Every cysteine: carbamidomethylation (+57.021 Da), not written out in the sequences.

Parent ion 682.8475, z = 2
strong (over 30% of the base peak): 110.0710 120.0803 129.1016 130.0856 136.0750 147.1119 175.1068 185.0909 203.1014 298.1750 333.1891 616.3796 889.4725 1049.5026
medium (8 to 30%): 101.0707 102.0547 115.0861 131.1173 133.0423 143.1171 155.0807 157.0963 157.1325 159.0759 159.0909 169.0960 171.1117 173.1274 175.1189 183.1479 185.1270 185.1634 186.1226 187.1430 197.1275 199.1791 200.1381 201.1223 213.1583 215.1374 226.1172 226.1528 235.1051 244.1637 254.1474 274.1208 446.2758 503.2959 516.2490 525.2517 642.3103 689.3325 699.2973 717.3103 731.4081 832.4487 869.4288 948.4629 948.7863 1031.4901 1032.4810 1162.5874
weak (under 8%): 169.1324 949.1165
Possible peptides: {"TTICGTDLGIWK": "very high, 99%"}
Mods: only the fixed ones
Elemental formula: C60H97N15O19S
Precursor mass error: -0.1 ppm
Explained intensity: 62%
Cleavages seen: 10 of 11
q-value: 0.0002
Stretches of unproven order: none
Peak identities: 129.1016 (y1-H2O) | 1049.5026 (y9) | 203.1014 (b2) | 889.4725 (y8) | 130.0856 (y1-NH3) | 147.1119 (y1) | 333.1891 (y2) | 185.0909 (b2-H2O) | 175.1068 (a2) | 298.1750 (b3-H2O) | 616.3796 (y5) | 187.1430 (internal TI-CO) | 503.2959 (y4) | 159.0909 (immonium W) | 143.1171 (internal LG-CO) | 171.1117 (internal LG) | 1162.5874 (y10) | 731.4081 (y6) | 133.0423 (immonium C(cam)) | 1032.4810 (y9-NH3) | 832.4487 (y7) | 274.1208 (internal IC) | 159.0759 (internal GT) | 215.1374 (internal TI) | 197.1275 (internal TI-H2O) | 525.2517 (y9++) | 516.2490 (y9-H2O++) | 446.2758 (y3) | 1031.4901 (y9-H2O)

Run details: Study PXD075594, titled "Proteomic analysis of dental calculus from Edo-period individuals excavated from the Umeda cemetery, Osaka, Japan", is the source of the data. The sample: organism: Homo sapiens; material: dental calculus (archaeological). Peptides were generated by digestion with trypsin. Instrument: Q Exactive Plus, HCD.